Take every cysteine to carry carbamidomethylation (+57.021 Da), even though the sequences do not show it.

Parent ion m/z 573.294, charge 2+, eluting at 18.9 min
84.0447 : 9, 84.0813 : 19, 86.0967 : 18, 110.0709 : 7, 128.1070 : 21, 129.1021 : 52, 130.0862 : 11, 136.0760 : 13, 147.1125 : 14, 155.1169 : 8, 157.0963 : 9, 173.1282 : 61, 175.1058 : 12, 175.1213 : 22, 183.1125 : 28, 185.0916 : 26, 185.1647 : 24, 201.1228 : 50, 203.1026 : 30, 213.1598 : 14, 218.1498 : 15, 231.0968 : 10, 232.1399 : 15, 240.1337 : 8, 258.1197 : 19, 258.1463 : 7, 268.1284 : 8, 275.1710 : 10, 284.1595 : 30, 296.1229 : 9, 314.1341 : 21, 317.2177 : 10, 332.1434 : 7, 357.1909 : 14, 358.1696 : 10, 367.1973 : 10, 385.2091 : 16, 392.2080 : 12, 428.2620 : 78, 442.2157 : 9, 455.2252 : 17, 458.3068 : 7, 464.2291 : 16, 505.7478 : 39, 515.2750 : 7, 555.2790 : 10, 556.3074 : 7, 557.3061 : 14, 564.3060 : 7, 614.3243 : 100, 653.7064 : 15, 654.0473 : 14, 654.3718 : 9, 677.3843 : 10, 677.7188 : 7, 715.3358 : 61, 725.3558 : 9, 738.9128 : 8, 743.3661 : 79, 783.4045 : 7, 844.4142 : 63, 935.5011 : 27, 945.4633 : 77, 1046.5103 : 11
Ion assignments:
175.12 → y_1 +R
232.14 → y_2 +G
428.26 → y_4 +PV
557.31 → y_5 +E
614.32 → y_6 +G
743.37 → y_7 +E
844.41 → y_8 +T
945.46 → y_9 +T
1046.51 → y_10 +T
201.12 → b_2 +VT
725.36 → y_7-H2O
464.23 → y_9-H2O++
183.11 → b_2-H2O
284.16 → b_3-H2O
385.21 → b_4-H2O
173.13 → a_2
129.10 → int(VG-CO)
157.10 → int(VG)
175.11 → int(TT-CO)
185.09 → int(TT-H2O)
203.10 → int(TT)
231.10 → int(TE)
314.13 → int(TTE-H2O)
332.14 → int(TTE)
84.04 → E-H2O immonium
Suggested sequence: VTTTEGEPVGR (confidence 99%)
Modified residues: none; Calculated mass: 1144.5724 Da; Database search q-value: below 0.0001; Source protein: Nodal modulator 1 (100118729, A0A7M7H8G7); Residues: 216-226; Organism: Nasonia vitripennis; Measured neutral mass: 1144.573 Da; Stretches of unproven order: P8-V9

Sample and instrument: Sample source (organism): Nasonia vitripennis. The protease here was trypsin. The measurements were made on Q Exactive HF.